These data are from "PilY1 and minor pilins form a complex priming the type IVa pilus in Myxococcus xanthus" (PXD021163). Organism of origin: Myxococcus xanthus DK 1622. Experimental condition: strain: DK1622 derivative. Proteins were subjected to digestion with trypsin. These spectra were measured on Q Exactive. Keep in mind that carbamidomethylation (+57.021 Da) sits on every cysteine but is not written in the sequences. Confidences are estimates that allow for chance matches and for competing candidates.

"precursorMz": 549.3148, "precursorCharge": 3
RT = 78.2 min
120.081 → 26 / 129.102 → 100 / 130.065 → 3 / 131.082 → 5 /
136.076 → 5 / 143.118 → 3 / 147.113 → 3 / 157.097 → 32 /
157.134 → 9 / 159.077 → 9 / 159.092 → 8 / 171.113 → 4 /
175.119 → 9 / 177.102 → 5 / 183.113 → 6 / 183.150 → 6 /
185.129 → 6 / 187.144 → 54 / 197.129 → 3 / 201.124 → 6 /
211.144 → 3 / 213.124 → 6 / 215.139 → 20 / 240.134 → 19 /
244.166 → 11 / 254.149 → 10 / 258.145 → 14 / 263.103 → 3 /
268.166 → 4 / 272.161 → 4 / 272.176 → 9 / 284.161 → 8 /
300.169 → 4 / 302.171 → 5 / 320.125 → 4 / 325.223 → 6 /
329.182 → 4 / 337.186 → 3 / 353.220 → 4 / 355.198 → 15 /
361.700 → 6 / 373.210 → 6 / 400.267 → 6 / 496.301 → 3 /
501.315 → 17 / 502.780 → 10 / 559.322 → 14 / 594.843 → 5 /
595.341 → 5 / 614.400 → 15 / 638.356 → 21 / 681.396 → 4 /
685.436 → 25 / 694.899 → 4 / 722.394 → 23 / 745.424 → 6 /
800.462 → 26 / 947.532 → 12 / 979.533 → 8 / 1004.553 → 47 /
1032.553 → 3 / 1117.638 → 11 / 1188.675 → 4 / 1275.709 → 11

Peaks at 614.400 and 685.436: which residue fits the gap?
Observed 71.036, residue mass 71.037, matched to alanine (A).

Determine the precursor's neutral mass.
1644.923 Da; that is (m/z − 1.00728) times 3.

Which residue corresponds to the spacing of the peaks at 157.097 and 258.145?
The interval measures 101.048 and matches threonine (T), residue mass 101.048.

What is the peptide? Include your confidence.
GVTLSALGFDALTRPK
Confidence in the match: high

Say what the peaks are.
129.102 [a2] | 187.144 [internal-TL-CO] | 1004.553 [y9] | 157.097 [b2] | 120.081 [imm(F)] | 800.462 [y7] | 685.436 [y6] | 638.356 [y12(2+)] | 215.139 [internal-TL] | 240.134 [b3-H2O] | 501.315 [y4] | 614.400 [y5] | 258.145 [b3] | 559.322 [y10(2+)] | 947.532 [y8] | 1117.638 [y10] | 244.166 [y2] | 1275.709 [y12] | 502.780 [y9(2+)] | 254.149 [internal-LSA-H2O] | 159.077 [internal-SA] | 157.134 [internal-AL-CO] | 284.161 [internal-TLS-H2O] | 400.267 [y3] | 745.424 [y14(2+)] | 201.124 [internal-VT] | 373.210 [internal-TLSA] | 183.113 [internal-VT-H2O] | 185.129 [internal-AL] | 595.341 [y11(2+) M+1] | 594.843 [y11(2+)] | 131.082 [internal-SA-CO] | 302.171 [internal-TLS] | 681.396 [b8-H2O] | 272.161 [internal-LSA] | 320.125 [internal-GFD] | 329.182 [internal-SALG] | 171.113 [internal-LG] | 353.220 [b4-H2O] | 694.899 [y13(2+)] | 1188.675 [y11] | 197.129 [internal-TL-H2O] | 143.118 [internal-LG-CO] | 263.103 [internal-FD] | 147.113 [y1]

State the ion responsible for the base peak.
The signal at m/z 129.102 is annotated a2: the first 2 residues (GV), charge 1+, minus CO.

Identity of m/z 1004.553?
m/z 1004.553 is assigned as y9, that is, the last 9 residues (GFDALTRPK), charge 1+.

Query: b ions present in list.
b2 and b3.